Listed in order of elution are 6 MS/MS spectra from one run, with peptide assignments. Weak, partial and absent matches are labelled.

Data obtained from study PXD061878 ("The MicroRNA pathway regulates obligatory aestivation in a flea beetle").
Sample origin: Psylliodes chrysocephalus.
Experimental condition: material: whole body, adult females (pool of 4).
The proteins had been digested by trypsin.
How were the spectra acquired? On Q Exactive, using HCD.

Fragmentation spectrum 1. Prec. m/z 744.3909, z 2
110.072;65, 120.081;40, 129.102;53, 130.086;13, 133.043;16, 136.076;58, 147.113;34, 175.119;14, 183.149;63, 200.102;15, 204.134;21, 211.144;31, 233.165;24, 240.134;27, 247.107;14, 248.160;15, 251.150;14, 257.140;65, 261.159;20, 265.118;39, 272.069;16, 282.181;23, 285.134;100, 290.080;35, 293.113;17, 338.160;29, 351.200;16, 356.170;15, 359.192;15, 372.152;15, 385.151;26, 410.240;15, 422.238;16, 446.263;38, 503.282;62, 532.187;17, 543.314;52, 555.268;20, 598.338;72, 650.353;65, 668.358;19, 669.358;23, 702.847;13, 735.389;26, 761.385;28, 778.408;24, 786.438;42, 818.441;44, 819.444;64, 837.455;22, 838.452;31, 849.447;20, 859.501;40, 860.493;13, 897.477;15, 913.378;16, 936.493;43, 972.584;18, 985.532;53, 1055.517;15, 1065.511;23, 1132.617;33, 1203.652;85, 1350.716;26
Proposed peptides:
1) HFAC[Carbamidomethyl]LGATLALTGR - 90%
Mods: carbamidomethylation on C4 | Precursor mass error: -2.8 ppm | Protein match: Ketoreductase domain-containing protein (PSYICH_LOCUS14871, A0A9P0GHW1) | Position in protein: 24-37 | Taxon: Psylliodes chrysocephalus | Measured neutral mass: 1486.767 Da
Identified fragments:
110.07: imm(H)
120.08: imm(F)
133.04: imm(C(cam))
175.12: y1
257.14: a2
285.13: b2
338.16: b3-18
356.17: b3
735.39: parent-18(2+)
859.50: y9
972.58: y10
1132.62: y11
1203.65: y12
1350.72: y13

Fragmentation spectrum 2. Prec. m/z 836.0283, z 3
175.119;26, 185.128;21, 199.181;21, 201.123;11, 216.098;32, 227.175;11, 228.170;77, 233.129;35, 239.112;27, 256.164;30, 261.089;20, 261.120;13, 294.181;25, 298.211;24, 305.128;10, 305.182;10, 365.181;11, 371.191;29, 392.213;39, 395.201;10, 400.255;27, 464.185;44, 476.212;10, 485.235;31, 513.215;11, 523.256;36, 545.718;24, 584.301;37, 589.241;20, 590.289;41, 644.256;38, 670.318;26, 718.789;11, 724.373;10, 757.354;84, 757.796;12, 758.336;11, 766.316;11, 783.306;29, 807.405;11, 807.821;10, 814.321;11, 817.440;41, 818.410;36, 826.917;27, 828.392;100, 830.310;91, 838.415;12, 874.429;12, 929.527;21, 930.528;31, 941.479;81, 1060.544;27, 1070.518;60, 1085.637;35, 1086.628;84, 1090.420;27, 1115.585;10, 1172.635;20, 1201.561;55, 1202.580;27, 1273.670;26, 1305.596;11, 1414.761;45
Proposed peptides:
1) VM[Oxidation]HEMGEPYSQMELASFMSASK - 80%
2) VMHEM[Oxidation]GEPYSQMELASFMSASK - 20%
Same sequence; the site is what is uncertain.
Protein match: alanine transaminase (PSYICH_LOCUS15622, A0A9P0GGT7) | Position in protein: 322-343 | Taxon: Psylliodes chrysocephalus | Measured neutral mass: 2505.063 Da
Identified fragments (first sequence):
185.13: int(LA)
216.10: int(SQ)
261.09: int(EM)
305.18: y3
392.21: y4
464.19: b8(2+)
476.21: int(PYSQ)
513.22: b4
523.26: y5
545.72: b9(2+)
589.24: b10(2+)
644.26: b5
670.32: y6
718.79: b12(2+)
757.35: y7
766.32: b7-64
783.31: b13(2+)
828.39: y8
830.31: b7
941.48: y9
1070.52: y10
1090.42: b9
1201.56: y11

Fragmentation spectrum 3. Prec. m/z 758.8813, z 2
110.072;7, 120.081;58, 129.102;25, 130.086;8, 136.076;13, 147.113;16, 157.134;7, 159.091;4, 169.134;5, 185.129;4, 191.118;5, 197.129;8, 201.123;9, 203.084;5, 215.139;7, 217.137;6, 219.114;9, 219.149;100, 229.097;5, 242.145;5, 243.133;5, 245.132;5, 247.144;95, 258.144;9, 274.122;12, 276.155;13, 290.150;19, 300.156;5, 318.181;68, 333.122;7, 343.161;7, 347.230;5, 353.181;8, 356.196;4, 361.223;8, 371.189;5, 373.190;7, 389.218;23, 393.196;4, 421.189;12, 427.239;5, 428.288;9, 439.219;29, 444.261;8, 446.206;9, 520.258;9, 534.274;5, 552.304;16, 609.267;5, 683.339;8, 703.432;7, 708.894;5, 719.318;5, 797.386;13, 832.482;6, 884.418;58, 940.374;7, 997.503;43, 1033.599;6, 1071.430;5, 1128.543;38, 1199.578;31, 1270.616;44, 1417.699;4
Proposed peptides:
1) VFAAMISNMLYEK - 99%
Mods: none | Precursor mass error: +1.0 ppm | Protein match: Proteasome subunit beta (PSYICH_LOCUS8273, A0A9P0GF49) | Position in protein: 86-98 | Taxon: Psylliodes chrysocephalus | Measured neutral mass: 1515.748 Da
Identified fragments:
120.08: imm(F)
129.10: y1-18
130.09: y1-17
136.08: imm(Y)
147.11: y1
191.12: int(FA-28)
201.12: int(IS)
203.08: int(AM)
217.14: int(MI-28)
219.11: int(FA)
219.15: a2
245.13: int(MI)
247.14: b2
258.14: y2-18
274.12: int(AAM)
276.16: y2
290.15: int(FAA)
318.18: b3
333.12: int(SNM)
361.22: a4
389.22: b4
421.19: int(FAAM)
439.22: y3
446.21: int(MISN)
520.26: b5
552.30: y4
683.34: y5
797.39: y6
884.42: y7
997.50: y8
1128.54: y9
1199.58: y10
1270.62: y11

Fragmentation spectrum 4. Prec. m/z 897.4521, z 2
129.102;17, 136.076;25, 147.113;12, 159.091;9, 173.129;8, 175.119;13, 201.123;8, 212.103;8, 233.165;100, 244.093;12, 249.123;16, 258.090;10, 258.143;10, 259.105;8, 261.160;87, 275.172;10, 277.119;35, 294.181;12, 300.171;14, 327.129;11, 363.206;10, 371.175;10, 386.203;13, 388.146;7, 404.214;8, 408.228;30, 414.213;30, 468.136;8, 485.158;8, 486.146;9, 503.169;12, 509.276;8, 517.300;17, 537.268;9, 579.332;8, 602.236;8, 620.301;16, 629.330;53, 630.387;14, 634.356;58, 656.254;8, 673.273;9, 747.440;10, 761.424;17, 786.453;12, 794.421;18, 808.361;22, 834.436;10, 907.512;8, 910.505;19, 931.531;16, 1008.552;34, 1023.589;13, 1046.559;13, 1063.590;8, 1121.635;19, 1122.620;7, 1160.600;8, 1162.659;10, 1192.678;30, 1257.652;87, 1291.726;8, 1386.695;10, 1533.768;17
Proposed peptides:
1) SGNEDVAITISQWVFK - 90%
Mods: none | Precursor mass error: -5.5 ppm | Protein match: Dolichyl-diphosphooligosaccharide--protein glycosyltransferase 48 kDa subunit (PSYICH_LOCUS12072, A0A9P0D243) | Position in protein: 260-275 | Taxon: Psylliodes chrysocephalus | Measured neutral mass: 1792.890 Da
Identified fragments:
129.10: y1-18
147.11: y1
159.09: imm(W)
259.11: b3
294.18: y2
388.15: b4
485.16: b5-18
486.15: b5-17
503.17: b5
579.33: y4
602.24: b6
656.25: b7-17
673.27: b7
794.42: y6
907.51: y7
1008.55: y8
1121.64: y9
1192.68: y10
1291.73: y11

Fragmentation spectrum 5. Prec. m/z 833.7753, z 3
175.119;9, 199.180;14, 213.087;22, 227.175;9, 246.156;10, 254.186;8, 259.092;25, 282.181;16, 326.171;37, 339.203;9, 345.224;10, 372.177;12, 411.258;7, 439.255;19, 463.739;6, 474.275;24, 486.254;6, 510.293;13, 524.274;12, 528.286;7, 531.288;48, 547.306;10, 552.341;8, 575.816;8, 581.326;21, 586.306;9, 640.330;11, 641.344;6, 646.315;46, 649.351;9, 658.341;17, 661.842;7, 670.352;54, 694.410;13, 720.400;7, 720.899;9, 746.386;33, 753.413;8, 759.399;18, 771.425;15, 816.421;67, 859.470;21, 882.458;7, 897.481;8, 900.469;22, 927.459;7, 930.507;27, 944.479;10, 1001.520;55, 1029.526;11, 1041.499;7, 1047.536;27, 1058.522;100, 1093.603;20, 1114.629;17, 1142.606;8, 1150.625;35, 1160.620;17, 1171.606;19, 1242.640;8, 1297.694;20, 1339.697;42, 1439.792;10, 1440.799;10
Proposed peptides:
1) LGSEVTAIEFLPAIGGQGIDGEVAR - 99%
Mods: none | Precursor mass error: +1.0 ppm | Protein match: Dihydrolipoyl dehydrogenase (PSYICH_LOCUS2886, A0A9P0G820) | Position in protein: 232-256 | Taxon: Psylliodes chrysocephalus | Measured neutral mass: 2498.304 Da
Identified fragments:
175.12: y1
246.16: y2
282.18: int(LPA)
339.20: int(PAIG)
345.22: y3
463.74: y9-18(2+)
486.25: b5
531.29: y5
586.31: y12(2+)
640.33: b7-18
646.32: y6
658.34: b7
661.84: y14-17(2+)
670.35: y14(2+)
753.41: b8-18
759.40: y7
771.43: b8
816.42: y8
882.46: b9-18
900.47: b9
927.46: y9-17
944.48: y9
1029.53: b10-18
1041.50: y11-17
1047.54: b10
1058.52: y11
1142.61: b11-18
1160.62: b11
1171.61: y12
1242.64: y13
1339.70: y14

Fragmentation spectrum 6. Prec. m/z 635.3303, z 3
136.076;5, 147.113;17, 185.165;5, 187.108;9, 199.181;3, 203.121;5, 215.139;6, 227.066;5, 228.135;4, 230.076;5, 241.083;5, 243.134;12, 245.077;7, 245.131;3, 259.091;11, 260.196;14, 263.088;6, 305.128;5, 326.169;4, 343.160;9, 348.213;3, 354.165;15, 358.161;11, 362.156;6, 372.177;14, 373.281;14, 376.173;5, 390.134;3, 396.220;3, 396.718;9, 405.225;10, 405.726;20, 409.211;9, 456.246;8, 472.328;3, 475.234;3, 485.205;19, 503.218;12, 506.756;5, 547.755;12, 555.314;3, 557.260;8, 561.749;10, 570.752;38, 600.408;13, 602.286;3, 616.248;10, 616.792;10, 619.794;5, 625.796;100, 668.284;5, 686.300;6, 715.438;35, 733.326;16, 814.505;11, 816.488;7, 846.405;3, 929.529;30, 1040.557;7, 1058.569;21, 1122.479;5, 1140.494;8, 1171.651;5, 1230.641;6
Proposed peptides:
1) EEIMMVLEDVDNILLK - 99%
Mods: none | Precursor mass error: +0.4 ppm | Protein match: Basement membrane-specific heparan sulfate proteoglycan core protein (PSYICH_LOCUS13547, A0A9P0D2X8) | Position in protein: 1608-1623 | Taxon: Psylliodes chrysocephalus | Measured neutral mass: 1902.969 Da
Identified fragments:
147.11: y1
241.08: b2-18
259.09: b2
260.20: y2
343.16: int(DNI)
354.17: b3-18
358.16: int(LED)
362.16: int(MMV)
372.18: b3
373.28: y3
376.17: int(IMM)
456.25: int(DNIL)
485.21: b4-18
503.22: b4
600.41: y5
616.25: b5-18
715.44: y6
733.33: b6
814.51: y7
846.41: b7
929.53: y8
1040.56: y9-18
1058.57: y9
1171.65: y10